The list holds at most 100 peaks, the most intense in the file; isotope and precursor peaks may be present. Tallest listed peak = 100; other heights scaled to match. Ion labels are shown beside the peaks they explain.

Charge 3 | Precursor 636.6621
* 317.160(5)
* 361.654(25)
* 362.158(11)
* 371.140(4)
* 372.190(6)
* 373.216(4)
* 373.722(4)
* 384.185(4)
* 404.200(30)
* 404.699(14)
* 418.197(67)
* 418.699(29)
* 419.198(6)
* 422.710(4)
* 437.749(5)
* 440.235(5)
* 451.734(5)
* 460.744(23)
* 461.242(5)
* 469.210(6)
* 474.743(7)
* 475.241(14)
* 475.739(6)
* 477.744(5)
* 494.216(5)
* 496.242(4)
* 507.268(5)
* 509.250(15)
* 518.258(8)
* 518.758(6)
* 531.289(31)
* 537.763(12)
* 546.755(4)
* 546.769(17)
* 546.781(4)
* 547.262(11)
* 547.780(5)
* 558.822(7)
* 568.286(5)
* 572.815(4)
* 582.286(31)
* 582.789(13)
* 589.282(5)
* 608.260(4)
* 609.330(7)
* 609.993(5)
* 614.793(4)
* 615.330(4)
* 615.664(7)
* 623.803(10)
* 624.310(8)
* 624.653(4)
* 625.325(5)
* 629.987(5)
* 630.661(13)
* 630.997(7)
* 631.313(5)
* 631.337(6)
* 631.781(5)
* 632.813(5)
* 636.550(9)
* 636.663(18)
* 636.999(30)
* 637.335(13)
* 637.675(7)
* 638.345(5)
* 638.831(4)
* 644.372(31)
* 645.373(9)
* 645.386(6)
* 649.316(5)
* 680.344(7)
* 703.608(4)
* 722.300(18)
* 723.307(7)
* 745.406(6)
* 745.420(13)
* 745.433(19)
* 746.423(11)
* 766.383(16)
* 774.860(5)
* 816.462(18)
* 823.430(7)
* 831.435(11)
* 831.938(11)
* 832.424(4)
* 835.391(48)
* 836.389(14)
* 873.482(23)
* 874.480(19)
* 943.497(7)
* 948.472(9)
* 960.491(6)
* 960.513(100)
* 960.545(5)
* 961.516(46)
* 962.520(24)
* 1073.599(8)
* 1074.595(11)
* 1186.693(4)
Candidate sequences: none found
Precursor neutral mass: 1906.964 Da

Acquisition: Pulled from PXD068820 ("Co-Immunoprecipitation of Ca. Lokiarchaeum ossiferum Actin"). Source species: Candidatus Lokiarchaeum ossiferum. Sample details: material: formaldehyde-crosslinked cell lysate; treatment: IgG beads (control); extract: immunoprecipitation, on-bead digest. Digestion of the proteins employed trypsin. Run on timsTOF HT.